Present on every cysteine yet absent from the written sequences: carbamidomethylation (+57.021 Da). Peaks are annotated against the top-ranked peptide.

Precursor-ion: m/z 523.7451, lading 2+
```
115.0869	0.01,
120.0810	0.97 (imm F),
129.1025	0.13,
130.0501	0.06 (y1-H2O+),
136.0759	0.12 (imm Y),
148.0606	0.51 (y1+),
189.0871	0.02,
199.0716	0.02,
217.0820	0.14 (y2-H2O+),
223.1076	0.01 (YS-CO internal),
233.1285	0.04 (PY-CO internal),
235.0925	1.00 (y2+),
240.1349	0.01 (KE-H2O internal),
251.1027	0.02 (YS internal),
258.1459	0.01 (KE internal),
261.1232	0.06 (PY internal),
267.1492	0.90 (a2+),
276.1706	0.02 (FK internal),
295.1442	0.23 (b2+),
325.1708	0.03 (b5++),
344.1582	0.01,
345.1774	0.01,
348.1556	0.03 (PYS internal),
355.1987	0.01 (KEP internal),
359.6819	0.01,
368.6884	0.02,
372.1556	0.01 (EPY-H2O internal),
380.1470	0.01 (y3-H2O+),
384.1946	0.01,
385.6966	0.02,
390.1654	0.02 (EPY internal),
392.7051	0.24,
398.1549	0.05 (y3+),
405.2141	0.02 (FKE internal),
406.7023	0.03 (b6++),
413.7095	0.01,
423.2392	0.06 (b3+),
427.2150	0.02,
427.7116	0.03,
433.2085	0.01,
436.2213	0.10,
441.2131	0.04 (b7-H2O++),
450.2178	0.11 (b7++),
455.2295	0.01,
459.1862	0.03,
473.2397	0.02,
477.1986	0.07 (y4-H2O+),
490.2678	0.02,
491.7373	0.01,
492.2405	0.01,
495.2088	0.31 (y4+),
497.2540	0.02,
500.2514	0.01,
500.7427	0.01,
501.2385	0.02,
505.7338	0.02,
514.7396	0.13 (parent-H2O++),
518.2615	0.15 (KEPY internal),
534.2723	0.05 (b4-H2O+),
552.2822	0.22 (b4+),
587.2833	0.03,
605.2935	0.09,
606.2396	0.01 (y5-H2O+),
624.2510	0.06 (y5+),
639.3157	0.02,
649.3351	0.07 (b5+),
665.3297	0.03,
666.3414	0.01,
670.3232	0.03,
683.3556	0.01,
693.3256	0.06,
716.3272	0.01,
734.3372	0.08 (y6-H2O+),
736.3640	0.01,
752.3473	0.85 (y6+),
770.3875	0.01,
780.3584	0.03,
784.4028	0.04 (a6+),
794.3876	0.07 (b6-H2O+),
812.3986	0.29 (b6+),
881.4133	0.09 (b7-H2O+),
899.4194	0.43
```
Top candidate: FFKEPYSE (confidence 99%)
Calculated monoisotopic mass: 1045.4757 Da; Cleavages seen: 6 of 7; Stretches of unproven order: none

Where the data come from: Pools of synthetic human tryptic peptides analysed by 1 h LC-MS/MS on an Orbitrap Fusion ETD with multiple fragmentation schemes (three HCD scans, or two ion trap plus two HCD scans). The sample: run type: standard. Precursors were fragmented using HCD. No biological sample was used; the peptides were synthesised.